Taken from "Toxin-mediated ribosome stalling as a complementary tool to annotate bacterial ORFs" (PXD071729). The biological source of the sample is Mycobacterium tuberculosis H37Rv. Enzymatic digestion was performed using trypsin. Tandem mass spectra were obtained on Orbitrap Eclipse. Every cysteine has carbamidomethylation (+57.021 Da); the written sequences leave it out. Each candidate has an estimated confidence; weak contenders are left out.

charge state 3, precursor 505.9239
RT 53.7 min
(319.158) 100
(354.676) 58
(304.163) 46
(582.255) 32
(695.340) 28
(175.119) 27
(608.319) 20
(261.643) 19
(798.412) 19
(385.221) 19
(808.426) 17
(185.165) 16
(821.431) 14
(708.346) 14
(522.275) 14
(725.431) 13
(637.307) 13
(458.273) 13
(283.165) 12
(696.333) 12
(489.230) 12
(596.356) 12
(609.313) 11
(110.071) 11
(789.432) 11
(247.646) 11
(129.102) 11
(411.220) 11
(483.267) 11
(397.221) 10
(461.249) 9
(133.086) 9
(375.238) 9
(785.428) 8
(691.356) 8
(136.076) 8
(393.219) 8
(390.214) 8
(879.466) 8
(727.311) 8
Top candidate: RLDHDALLYDER - firm, 99%
Calculated mass: 1514.7478 Da | Precursor error: +1.4 ppm | Backbone bonds with an ion: 8 of 11 | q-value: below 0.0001 | From protein: Antitoxin VapB28 (vapB28, P9WJ39) | Residues: 66-77 | Taxon: Mycobacterium tuberculosis | Precursor neutral mass: 1514.750 Da | Order taken from the database: R1-D3, Y9-D10
Ions assigned: y1 = 175.119 | y2 = 304.163 | y4 = 582.255 | y5 = 695.340 | y6 = 808.426 | y7 = 879.466 | b3 = 385.221 | b4 = 522.275 | b4++ = 261.643 | b5 = 637.307 | b5++ = 319.158 | b6 = 708.346 | b6++ = 354.676 | b7 = 821.431 | b7++ = 411.220 | y8-NH3++ = 489.230 | a5 = 609.313 | immonium H = 110.071 | immonium Y = 136.076